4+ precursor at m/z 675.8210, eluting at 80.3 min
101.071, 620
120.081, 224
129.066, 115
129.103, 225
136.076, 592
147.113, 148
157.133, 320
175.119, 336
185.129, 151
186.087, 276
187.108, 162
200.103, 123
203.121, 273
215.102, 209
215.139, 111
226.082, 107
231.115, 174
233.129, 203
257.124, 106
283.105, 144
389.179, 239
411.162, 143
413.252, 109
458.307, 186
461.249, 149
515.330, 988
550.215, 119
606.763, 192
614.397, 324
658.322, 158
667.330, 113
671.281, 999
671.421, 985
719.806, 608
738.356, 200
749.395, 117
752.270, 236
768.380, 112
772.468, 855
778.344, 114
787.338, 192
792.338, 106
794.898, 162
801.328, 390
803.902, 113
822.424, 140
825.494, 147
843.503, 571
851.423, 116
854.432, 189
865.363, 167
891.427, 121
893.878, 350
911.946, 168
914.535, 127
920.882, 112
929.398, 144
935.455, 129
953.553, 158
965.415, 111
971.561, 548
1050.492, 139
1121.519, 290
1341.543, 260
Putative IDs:
* M(+15.99)ESHNHPSYIEPYQGAATGVGGILR (0.90)
Modified residues: oxidation on M1; Theoretical neutral mass: 2699.2762 Da; Precursor mass error: -7.9 ppm; Matched intensity: 67%; Bonds covered: 15 of 24; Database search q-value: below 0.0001; Residues whose order the peaks leave open: M1-H6, P7-Y9, G22-L24
Assigned peaks: 671.281 (b11++), 515.330 (y5), 671.421 (y7), 772.468 (y8), 101.071 (immonium Q), 719.806 (b12++), 136.076 (immonium Y), 843.503 (y9), 971.561 (y11), 801.328 (b13++), 893.878 (b15++), 175.119 (y1), 614.397 (y6), 186.087 (internal QG), 1341.543 (b11), 389.179 (internal PYQ), 752.270 (b6), 606.763 (b10++), 458.307 (y4), 865.363 (b14++), 953.553 (y11-H2O), 825.494 (y9-H2O), 929.398 (b16++), 914.535 (y10), 200.103 (internal GAA), 550.215 (b9++), 129.066 (internal GA), 920.882 (b16-NH3++), 413.252 (y9-H2O++), 792.338 (b13-H2O++), 257.124 (internal QGA)

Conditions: The digestion used trypsin. How were the spectra acquired? On Orbitrap Exploris 480, using HCD.